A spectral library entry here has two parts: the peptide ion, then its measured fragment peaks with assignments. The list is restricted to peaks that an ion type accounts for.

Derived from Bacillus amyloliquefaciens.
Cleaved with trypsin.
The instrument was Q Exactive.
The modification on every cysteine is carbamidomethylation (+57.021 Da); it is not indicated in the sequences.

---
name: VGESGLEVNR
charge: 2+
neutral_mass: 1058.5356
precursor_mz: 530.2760
mz: [102.055,129.102,157.097,158.092,517.273,687.377,774.404,960.468]
intensity: [26,21,29,19,19,36,35,100]
label: ["Imm-E","a2","b2","y1-NH3","y4","y6","y7","y9"]
Chance of being right: 99%

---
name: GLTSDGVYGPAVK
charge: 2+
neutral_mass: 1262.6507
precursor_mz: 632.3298
mz: [129.102,130.086,136.075,143.118,147.113,171.113,226.119,254.150,272.160,414.268,471.292,634.356,790.440,905.470,1093.559]
intensity: [65,16,55,96,44,65,21,17,22,38,66,100,61,62,22]
label: ["y1-H2O","y1-NH3","Imm-Y","a2","y1","b2","GPA internal","b3-H2O","b3","y4","y5","y6","y8","y9","y11"]
Chance of being right: 99%

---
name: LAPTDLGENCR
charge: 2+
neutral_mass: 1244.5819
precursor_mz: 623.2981
mz: [141.102,157.134,169.097,171.113,175.119,181.097,185.129,199.108,217.082,270.145,296.124,314.135,335.151,385.173,427.220,432.164,449.192,484.241,498.259,522.232,531.238,557.752,566.758,578.234,618.232,635.257,748.340,846.341,863.367,946.401,947.388,964.415,1061.468,1132.508]
intensity: [2,24,2,47,9,4,14,30,5,2,19,60,5,3,8,5,15,2,2,10,59,2,2,10,4,100,73,5,100,7,4,97,49,2]
label: ["AP-CO internal","a2","AP internal","LG internal","y1","PT-H2O internal","b2","PT internal","TD internal","APT internal","PTD-H2O internal","PTD internal","y2","APTD internal","PTDL internal","y3-NH3","y3","PTDLG internal","b5","y9-H2O(2+)","y9(2+)","y10-H2O(2+)","y10(2+)","y4","y5-NH3","y5","y6","y7-NH3","y7","y8-H2O","y8-NH3","y8","y9","y10"]
Chance of being right: 99%